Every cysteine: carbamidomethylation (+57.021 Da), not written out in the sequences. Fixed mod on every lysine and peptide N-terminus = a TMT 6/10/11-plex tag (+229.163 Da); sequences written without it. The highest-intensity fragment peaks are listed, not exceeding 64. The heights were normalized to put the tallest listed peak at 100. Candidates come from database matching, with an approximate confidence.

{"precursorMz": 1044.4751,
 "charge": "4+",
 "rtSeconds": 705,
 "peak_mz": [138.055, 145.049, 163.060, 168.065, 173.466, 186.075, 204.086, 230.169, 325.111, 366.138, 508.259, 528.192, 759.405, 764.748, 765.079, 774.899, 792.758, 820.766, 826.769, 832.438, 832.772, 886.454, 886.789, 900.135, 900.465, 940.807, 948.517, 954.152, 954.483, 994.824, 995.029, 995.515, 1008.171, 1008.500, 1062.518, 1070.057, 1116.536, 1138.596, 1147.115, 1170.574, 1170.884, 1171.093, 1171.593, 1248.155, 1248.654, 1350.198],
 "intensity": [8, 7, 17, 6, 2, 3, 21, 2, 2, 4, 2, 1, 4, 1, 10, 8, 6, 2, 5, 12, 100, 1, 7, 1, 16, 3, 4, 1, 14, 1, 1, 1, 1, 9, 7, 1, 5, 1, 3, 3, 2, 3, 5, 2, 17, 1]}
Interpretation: no confident match

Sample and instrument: Sample from Thermochaetoides thermophila. Sample details: strain: CGMCC 3.17990; material: mycelium; medium: CCM medium; time: 3 days growth; temperature: 30, 50 and 55 °C mixed in one TMT set; fraction: 9. Protease: trypsin. Recorded with HCD fragmentation (instrument: Q Exactive Plus).